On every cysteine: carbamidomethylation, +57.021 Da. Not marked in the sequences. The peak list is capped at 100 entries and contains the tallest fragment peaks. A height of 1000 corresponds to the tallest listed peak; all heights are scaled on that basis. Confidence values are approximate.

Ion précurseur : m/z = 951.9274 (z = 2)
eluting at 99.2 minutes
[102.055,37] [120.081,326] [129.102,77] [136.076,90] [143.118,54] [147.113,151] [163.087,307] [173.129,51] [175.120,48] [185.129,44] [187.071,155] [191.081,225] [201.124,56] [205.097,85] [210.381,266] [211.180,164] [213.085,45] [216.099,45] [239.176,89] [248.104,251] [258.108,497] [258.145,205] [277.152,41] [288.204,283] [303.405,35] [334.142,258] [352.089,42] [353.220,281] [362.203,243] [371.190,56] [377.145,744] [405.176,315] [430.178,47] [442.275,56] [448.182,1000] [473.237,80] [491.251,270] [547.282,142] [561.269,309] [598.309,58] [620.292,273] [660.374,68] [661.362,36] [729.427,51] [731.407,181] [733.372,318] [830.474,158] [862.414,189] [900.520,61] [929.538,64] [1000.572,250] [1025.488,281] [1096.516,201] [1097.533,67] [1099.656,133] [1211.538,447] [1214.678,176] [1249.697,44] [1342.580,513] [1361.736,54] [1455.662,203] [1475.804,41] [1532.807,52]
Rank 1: [Carbamyl]-FGEALMDAYELEESQK (probable)
Elemental formula: C82H123N19O31S; Precursor error: +2.6 ppm; Bonds covered: 14 of 15; Source protein: Spore coat protein, manganese catalase (cotD, Q181Y5); Residues: 173-188; Protein's organism: Clostridioides difficile
Peak annotations:
* 102.055 = imm(E)
* 120.081 = imm(F)
* 129.102 = y1-H2O
* 136.076 = imm(Y)
* 147.113 = y1
* 163.087 = a1
* 185.129 = int(AL)
* 187.071 = int(GE)
* 191.081 = b1
* 216.099 = int(SQ)
* 248.104 = b2
* 258.108 = int(GEA)
* 258.145 = y2-NH3
* 362.203 = y3
* 371.190 = int(GEAL)
* 377.145 = b3
* 430.178 = b4-H2O
* 448.182 = b4
* 473.237 = y4-H2O
* 491.251 = y4
* 561.269 = b5
* 620.292 = y5
* 733.372 = y6
* 862.414 = y7
* 1025.488 = y8
* 1096.516 = y9
* 1211.538 = y10
* 1342.580 = y11
* 1455.662 = y12

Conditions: The sample was taken from Clostridioides difficile 630. Proteolytic enzyme: trypsin. How were the spectra acquired? On Q Exactive HF, using HCD.